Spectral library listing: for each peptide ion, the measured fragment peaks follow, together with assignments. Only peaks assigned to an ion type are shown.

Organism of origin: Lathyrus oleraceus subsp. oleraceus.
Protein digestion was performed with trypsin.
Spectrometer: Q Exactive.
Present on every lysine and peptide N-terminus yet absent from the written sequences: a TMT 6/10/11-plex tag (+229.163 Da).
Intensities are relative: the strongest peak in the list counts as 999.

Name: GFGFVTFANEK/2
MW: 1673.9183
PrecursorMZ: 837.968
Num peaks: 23
120.081 95 F immonium
230.170 999 intact tag
259.197 77 a1+
287.191 297 b1+
358.264 59 y1-H2O+
376.275 339 y1+
406.265 181 a2+
434.260 103 b2+
463.286 48 a3+
491.281 287 b3+
505.318 71 y2+
610.355 443 a4+
619.362 89 y3+
638.349 421 b4+
690.398 110 y4+
709.424 131 a5+
737.418 198 b5+
820.454 69 b6-H2O+
938.512 124 y6+
957.535 89 a7+
967.528 52 b7-H2O+
985.533 74 b7+
1056.576 65 b8+
Confidence: 0.99

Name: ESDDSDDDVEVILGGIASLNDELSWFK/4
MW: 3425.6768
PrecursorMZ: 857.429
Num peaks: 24
120.081 74 F immonium
159.091 183 W immonium
171.113 60 internal-LG
173.129 59 internal-SL-CO
201.124 72 internal-SL
228.135 57 internal-LN
229.118 106 internal-VE
230.078 86 internal-ND
230.170 239 intact tag
346.088 66 internal-DDD
376.276 444 y1+
523.345 717 y2+
561.271 104 b3+
676.298 257 b4+
709.423 122 y3+
763.332 120 b5+
796.452 330 y4+
878.360 103 b6+
909.547 80 y5+
993.384 75 b7+
1108.413 999 b8+
1207.484 155 b9+
1267.651 65 y8+
1336.532 415 b10+
Confidence: 0.99

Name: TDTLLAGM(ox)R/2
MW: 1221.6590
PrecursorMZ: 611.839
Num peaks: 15
158.092 187 y1-NH3+
175.119 354 y1+
230.170 999 intact tag
331.218 124 b1+
386.215 118 y4-CH4SO+
446.245 363 b2+
547.292 288 b3+
632.381 126 a4+
660.375 739 b4+
713.429 378 y7-CH4SO+
745.466 96 a5+
773.460 350 b5+
828.457 106 y8-CH4SO+
844.499 145 b6+
901.517 97 b7+
Confidence: 0.99

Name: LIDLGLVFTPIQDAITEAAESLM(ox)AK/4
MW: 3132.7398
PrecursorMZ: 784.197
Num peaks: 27
120.081 360 F immonium
183.149 219 internal-PI-CO
211.144 76 internal-PI
230.170 191 intact tag
249.123 72 internal-FT
315.130 96 internal-QDA
315.260 57 a1+
339.203 148 internal-PIQ
343.255 122 b1+
376.276 309 y1+
447.313 390 y2+
454.230 156 internal-PIQD
456.339 65 b2+
525.267 121 internal-PIQDA
530.350 345 y3-CH4SO+
571.365 497 b3+
594.347 111 y3+
643.434 79 y4-CH4SO+
684.449 175 b4+
707.431 62 y4+
730.468 99 y5-CH4SO+
741.471 999 b5+
794.462 55 y5+
826.560 94 a6+
854.556 939 b6+
930.545 90 y7-CH4SO+
953.623 399 b7+
Confidence: 0.99